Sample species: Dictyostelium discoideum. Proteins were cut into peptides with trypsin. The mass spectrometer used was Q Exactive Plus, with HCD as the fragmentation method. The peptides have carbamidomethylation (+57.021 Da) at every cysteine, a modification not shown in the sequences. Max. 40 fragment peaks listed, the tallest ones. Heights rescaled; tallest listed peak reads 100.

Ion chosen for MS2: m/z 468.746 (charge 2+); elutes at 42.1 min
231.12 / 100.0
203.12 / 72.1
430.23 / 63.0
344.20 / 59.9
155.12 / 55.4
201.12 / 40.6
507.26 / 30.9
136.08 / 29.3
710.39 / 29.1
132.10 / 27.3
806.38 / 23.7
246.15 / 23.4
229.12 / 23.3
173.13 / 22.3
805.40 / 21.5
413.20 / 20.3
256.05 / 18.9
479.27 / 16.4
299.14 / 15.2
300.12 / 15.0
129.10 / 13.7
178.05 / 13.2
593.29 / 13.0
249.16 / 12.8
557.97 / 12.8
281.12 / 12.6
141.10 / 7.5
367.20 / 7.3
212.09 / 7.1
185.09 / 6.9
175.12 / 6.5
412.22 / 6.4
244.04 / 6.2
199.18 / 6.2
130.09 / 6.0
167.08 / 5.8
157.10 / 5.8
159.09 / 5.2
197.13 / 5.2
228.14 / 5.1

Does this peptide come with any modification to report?
No, nothing to report.

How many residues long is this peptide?
Peptide length = 8 residues.

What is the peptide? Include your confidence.
VMLYPSNI [0.99]

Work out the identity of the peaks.
  132.10 y(1)
  246.15 y(2)
  430.23 y(4)
  593.29 y(5)
  231.12 b(2)
  344.20 b(3)
  507.26 b(4)
  805.40 b(7)
  228.14 y(2)-H2O
  229.12 y(2)-NH3
  412.22 y(4)-H2O
  413.20 y(4)-NH3
  203.12 a(2)
  479.27 a(4)
  157.10 internal PS-CO
  167.08 internal PS-H2O
  185.09 internal PS
  281.12 internal PSN-H2O
  299.14 internal PSN
  136.08 Imm-Y

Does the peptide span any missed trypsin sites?
No, none.